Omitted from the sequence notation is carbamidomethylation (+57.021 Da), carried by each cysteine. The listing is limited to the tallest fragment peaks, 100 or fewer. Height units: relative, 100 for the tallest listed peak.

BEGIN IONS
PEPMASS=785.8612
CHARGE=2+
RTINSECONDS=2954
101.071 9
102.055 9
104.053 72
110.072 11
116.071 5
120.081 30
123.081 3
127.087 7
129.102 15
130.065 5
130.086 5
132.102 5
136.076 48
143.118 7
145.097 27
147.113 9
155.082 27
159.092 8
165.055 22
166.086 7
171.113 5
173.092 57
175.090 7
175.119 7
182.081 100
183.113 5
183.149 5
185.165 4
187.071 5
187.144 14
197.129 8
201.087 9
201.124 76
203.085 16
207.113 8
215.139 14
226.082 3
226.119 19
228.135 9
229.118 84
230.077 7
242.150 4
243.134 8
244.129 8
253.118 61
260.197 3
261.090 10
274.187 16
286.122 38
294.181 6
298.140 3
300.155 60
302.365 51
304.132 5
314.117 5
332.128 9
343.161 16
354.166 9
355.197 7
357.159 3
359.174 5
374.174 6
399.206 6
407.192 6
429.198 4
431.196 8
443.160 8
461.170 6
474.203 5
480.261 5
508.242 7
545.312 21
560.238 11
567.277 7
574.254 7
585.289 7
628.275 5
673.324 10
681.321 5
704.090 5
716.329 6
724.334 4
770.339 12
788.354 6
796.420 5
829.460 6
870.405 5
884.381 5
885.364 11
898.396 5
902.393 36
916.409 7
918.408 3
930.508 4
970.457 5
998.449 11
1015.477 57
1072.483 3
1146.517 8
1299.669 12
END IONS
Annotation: Imm-E 102.055 | Imm-M 104.053 | Imm-Y 136.076 | internal-AT-CO 145.097 | internal-AT-H2O 155.082 | internal-AT 173.092 | internal-AM-CO 175.090 | y(1) 182.081 | internal-EA 201.087 | a(2) 201.124 | internal-AM 203.085 | internal-EL-CO 215.139 | internal-ATA-H2O 226.119 | internal-NL 228.135 | b(2) 229.118 | internal-DN 230.077 | internal-EL 243.134 | internal-ATA 244.129 | y(2) 253.118 | internal-ME 261.090 | internal-MAT-H2O 286.122 | b(3) 300.155 | internal-MAT 304.132 | internal-EAM-H2O 314.117 | internal-EAM 332.128 | internal-LDN 343.161 | y(3) 354.166 | internal-NLM 359.174 | internal-MEL 374.174 | y(4)-H2O 407.192 | b(4) 431.196 | internal-EAME 461.170 | internal-DNLM 474.203 | b(5) 560.238 | b(6) 673.324 | b(7)-H2O 770.339 | b(7) 788.354 | b(8)-H2O 884.381 | b(8)-NH3 885.364 | y(8) 898.396 | b(8) 902.393 | b(9)-NH3 998.449 | b(9) 1015.477 | b(10) 1146.517
Peptide candidates: {"VEAMELDNLMATAY": 0.99}
Mods: none
Molecular formula: C67H107N15O24S2
Intensity explained: 69%
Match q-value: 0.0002
Protein: Succinate dehydrogenase flavoprotein subunit (sdhA, A0AAN5KTJ4)
Residues: 512-525
Measured neutral mass: 1569.708 Da
Order taken from the database: V1-E2

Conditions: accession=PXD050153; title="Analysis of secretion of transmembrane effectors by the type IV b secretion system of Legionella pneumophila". The origin of the sample is Legionella pneumophila. Digest: trypsin. These are HCD spectra acquired on Q Exactive.